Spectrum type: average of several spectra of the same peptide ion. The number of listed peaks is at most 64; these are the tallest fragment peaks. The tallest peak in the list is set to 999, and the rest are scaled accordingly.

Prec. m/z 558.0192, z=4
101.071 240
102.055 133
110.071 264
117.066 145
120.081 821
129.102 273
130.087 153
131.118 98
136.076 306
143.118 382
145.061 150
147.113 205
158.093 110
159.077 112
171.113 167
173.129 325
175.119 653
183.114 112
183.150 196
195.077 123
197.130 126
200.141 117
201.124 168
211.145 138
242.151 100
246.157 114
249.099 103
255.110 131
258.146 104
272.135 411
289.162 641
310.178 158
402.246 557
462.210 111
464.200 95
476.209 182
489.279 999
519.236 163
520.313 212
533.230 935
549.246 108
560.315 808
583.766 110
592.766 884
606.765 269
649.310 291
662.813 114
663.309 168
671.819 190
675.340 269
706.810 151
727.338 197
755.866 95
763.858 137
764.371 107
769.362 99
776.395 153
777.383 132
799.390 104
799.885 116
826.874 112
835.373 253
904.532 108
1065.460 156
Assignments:
101.071	imm. Q
102.055	imm. E
117.066	a2
120.081	imm. F
145.061	b2
158.093	y1-17
175.119	y1
258.146	b3
272.135	y2-17
289.162	y2
402.246	y3
489.279	y4
560.315	y5
675.340	y6
776.395	y7
1065.460	b10
Leading candidate: SGLNLEGLENFIQTDASINR plus a potassium ion in place of a proton (+37.956 Da), site not determined (confidence 0.99)
Source protein: Periplasmic pH-dependent serine endoprotease DegQ (degQ, P39099); Residues: 192-211; Taxon: Escherichia coli

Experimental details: The sample material stems from Escherichia coli. Fragmentation type: HCD.